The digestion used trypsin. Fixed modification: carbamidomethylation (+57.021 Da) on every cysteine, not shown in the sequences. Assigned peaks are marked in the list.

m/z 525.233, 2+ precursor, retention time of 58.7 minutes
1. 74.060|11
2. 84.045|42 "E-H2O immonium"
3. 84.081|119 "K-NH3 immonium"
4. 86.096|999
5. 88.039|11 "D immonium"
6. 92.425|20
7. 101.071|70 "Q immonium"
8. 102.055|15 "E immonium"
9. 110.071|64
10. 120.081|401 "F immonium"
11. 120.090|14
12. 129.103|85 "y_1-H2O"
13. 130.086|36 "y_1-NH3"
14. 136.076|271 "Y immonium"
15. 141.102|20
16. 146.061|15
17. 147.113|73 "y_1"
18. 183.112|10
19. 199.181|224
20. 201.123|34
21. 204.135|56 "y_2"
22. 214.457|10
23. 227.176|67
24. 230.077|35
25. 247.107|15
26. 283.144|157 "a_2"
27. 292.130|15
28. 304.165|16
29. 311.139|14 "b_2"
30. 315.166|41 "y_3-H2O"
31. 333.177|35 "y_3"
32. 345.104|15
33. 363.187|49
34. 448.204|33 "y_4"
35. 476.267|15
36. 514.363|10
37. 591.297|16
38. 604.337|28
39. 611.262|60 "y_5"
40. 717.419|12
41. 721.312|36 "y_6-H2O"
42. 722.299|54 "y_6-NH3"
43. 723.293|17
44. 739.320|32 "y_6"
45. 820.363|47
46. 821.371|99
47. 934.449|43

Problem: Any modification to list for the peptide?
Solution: Negative.

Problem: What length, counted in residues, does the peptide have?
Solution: A total of 8 residues.

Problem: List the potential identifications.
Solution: FYQYDEGK
Match confidence: 0.99

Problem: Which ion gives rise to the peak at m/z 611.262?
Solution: You are looking at y_5 at m/z 611.262, which corresponds to the last 5 residues (YDEGK), charge 1+.

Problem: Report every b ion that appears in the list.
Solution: b2.

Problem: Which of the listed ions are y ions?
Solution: y1, y2, y3, y4, y5 and y6.

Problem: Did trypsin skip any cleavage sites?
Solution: Zero missed sites.